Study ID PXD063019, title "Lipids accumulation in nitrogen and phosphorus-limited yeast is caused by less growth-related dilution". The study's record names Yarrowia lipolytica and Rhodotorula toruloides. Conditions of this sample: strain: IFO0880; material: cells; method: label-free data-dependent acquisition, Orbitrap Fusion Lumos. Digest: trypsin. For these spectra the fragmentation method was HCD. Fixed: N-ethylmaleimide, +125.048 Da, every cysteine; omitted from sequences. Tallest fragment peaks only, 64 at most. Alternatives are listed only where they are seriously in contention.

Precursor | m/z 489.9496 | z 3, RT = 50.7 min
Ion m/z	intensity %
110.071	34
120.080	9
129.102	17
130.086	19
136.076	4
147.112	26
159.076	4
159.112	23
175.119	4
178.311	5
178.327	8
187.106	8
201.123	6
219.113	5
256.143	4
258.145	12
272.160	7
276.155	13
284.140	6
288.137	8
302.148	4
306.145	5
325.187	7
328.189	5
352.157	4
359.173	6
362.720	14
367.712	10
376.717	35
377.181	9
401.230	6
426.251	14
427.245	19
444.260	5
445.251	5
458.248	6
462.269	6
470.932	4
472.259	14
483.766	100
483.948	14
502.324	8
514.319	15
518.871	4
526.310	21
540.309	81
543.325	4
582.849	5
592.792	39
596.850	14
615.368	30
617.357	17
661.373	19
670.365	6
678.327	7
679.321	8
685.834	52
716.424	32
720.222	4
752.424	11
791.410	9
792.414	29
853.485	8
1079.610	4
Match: RMILTHVDLIEK
How sure: 99%
Modifications: none
Elemental formula: C65H114N18O18S
Precursor error: -0.6 ppm
Intensity explained: 60%
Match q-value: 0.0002
Assigned peaks:
immonium H 110.071
y1-18 129.102
y1-17 130.086
y1 147.112
b3^2 201.123
y2-18 258.145
y2 276.155
int VDL 328.189
b6-18^2 367.712
b6^2 376.717
b3 401.230
b7^2 426.251
y7^2 427.245
b8^2 483.766
parent-18^3 483.948
y4 502.324
b4 514.319
b9^2 540.309
b10^2 596.850
b5 615.368
y5 617.357
b11^2 661.373
y6 716.424
b6 752.424
y7 853.485
b9 1079.610